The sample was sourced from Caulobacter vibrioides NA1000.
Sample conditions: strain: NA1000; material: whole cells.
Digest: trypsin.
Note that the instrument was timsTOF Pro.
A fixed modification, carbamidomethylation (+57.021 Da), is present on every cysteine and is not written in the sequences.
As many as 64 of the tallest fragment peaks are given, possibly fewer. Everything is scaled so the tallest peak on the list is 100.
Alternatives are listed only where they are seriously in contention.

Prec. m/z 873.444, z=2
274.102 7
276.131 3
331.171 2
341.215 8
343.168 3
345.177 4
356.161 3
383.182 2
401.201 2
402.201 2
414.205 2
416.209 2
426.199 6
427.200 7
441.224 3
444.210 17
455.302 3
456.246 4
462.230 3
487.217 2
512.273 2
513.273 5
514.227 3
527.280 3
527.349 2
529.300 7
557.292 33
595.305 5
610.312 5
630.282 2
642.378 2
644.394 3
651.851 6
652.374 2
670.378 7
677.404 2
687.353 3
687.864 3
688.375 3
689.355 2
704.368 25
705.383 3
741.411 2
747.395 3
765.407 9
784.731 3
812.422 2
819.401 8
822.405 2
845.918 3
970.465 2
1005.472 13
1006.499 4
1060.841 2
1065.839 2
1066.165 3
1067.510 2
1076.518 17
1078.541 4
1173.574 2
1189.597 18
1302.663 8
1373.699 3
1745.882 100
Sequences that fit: {"TDGVALIAWDGGKEASR": 0.99}
Modifications: none; Molecular formula: C75H120N22O26; Backbone bonds with an ion: 10 of 16; Neutral mass: 1744.873 Da; Order taken from the database: T1-D2, G11-K13, E14-R17
Annotation: 274.102: b_3; 341.215: int(GVAL); 401.201: y_8-H2O^2; 426.199: b_5-H2O; 444.210: b_5; 462.230: y_4; 529.300: a_6; 557.292: b_6; 595.305: y_11^2; 642.378: a_7; 651.851: y_12^2; 652.374: b_7-H2O; 670.378: b_7; 687.353: y_13^2; 704.368: y_7; 741.411: b_8; 765.407: y_15^2; 819.401: y_8; 1005.472: y_9; 1076.518: y_10; 1189.597: y_11; 1302.663: y_12; 1373.699: y_13; 1745.882: parent